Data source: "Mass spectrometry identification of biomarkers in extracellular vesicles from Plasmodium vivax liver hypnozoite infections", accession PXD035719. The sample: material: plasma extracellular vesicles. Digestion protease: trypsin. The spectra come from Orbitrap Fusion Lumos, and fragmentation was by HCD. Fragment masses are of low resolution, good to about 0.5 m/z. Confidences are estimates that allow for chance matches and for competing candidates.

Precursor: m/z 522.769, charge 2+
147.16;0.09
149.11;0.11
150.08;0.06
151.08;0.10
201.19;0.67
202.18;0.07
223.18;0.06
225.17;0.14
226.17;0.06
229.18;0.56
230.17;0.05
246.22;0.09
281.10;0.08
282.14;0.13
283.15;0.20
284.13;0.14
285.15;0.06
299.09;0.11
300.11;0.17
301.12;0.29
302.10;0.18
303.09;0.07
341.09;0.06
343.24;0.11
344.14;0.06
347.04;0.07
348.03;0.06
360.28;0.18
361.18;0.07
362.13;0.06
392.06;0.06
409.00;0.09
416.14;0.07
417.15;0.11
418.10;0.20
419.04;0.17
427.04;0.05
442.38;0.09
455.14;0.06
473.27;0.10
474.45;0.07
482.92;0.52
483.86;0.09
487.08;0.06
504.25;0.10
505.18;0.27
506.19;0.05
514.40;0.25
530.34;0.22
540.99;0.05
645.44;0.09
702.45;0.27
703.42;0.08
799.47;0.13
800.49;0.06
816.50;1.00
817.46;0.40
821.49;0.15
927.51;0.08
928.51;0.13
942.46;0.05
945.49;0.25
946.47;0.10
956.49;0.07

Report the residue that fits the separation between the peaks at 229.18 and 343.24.
Measured gap 114.06 versus residue mass 114.04: a match to asparagine (N).

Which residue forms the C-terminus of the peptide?
Lysine, symbol K.

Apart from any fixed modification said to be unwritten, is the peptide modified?
No modifications to list.

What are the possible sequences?
VENGDGINVK 0.99

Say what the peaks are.
147.16 is y1 | 201.19 is a2 | 229.18 is b2 | 246.22 is y2 | 343.24 is b3 | 360.28 is y3 | 409.00 is y8^2+ | 473.27 is y4 or y9^2+ | 530.34 is y5 | 645.44 is y6 | 702.45 is y7 | 703.42 is y7 isotope | 799.47 is b8 or y8-NH3 | 816.50 is y8 | 817.46 is y8 isotope | 927.51 is y9-H2O | 928.51 is y9-NH3 | 945.49 is y9 | 946.47 is y9 isotope

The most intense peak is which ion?
The signal at m/z 816.50 corresponds to y8, namely the last 8 residues (NGDGINVK), charge 1+.